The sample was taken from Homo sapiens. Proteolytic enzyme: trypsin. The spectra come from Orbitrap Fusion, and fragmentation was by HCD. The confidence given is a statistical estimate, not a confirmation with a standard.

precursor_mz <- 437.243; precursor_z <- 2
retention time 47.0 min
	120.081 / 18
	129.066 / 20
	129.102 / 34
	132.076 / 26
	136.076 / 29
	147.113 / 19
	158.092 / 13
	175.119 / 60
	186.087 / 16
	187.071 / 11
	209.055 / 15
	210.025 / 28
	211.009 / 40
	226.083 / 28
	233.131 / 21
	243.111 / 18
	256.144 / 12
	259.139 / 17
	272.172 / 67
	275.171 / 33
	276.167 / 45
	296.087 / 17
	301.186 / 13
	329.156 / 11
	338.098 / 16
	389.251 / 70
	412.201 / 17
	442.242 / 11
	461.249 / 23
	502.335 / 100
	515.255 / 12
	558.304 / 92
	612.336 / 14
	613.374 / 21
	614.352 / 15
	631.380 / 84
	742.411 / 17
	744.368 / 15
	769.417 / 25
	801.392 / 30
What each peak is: 175.119 = y1, 276.167 = y2, 389.251 = y3, 502.335 = y4, 631.380 = y5, 243.111 = b2, 158.092 = y1-NH3, 259.139 = y2-NH3, 613.374 = y5-H2O, 614.352 = y5-NH3, 742.411 = y6-NH3, 226.083 = b2-NH3
Match: NQELLTR 0.99
Molecular formula: C36H64N12O13 | Calculated mass: 872.4716 Da | Backbone bonds with an ion: 5 of 6 | Protein match: Mitotic spindle assembly checkpoint protein MAD1 (MAD1L1, Q9Y6D9) | Location: 103-109 | Species: Homo sapiens
Likely also present: AGGEPWGAK (2+, m/z 436.72): 129.066 = b2, 147.113 = y1, 186.087 = b3, 275.171 = y3, 461.249 = y4, 558.304 = y5, 744.368 = y7, 801.392 = y8